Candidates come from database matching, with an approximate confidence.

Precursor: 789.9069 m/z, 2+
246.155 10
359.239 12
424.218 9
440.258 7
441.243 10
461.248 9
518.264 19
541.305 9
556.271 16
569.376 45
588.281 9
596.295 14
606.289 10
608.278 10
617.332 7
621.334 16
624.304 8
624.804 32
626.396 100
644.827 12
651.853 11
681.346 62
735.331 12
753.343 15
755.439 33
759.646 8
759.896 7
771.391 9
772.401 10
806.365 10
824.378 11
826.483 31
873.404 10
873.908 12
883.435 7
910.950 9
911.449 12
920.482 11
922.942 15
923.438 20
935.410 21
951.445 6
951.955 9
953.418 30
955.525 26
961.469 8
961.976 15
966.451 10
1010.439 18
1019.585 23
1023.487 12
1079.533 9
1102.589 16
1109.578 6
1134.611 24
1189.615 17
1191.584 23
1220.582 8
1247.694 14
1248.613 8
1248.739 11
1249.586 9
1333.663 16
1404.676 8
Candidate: Q(deam)FLSFEAEGPLLAR - very high, 98%
Mass error: -6.1 ppm | Bonds covered: 10 of 13
Annotated peaks: 246.16 (y2), 359.24 (y3), 569.38 (y5), 606.29 (b5-18), 624.30 (b5), 626.40 (y6), 651.85 (y12^2), 735.33 (b6-18), 753.34 (b6), 755.44 (y7), 806.37 (b7-18), 824.38 (b7), 826.48 (y8), 935.41 (b8-18), 953.42 (b8), 955.53 (y9), 1010.44 (b9), 1102.59 (y10), 1189.62 (y11), 1220.58 (b11), 1333.66 (b12)

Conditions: Digestion protease: trypsin. Fragment spectra were generated by CID and measured on LTQ Orbitrap Velos.